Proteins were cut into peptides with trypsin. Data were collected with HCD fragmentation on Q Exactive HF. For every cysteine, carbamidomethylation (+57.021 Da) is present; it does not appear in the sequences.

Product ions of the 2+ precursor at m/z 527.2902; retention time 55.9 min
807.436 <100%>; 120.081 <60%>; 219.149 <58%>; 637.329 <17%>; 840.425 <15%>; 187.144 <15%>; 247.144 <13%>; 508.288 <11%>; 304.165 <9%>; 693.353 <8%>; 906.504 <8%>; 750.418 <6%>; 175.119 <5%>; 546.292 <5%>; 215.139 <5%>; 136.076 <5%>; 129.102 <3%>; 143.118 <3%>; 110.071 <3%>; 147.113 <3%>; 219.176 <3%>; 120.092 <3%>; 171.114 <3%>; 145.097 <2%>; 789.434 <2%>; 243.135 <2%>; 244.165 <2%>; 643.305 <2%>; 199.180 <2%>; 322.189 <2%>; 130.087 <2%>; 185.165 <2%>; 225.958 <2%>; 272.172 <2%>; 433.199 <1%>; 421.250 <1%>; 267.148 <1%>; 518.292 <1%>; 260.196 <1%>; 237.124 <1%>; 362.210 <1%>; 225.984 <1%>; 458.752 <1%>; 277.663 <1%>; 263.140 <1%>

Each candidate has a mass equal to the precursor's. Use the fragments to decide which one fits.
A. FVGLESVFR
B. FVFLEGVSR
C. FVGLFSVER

Choice A, FVGLESVFR. Matching the b and y ions to the spectrum gives 10 for A, 5 for B and 7 for C.

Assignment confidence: 99%
Marked peaks: 120.08 F immonium | 143.12 int(GL-CO) | 171.11 int(GL) | 175.12 y1 | 215.14 int(LE-CO) | 219.15 a2 | 243.14 int(LE) | 247.14 b2 | 304.17 b3 | 322.19 y2 | 508.29 y4 | 546.29 b5 | 637.33 y5 | 750.42 y6 | 807.44 y7 | 906.50 y8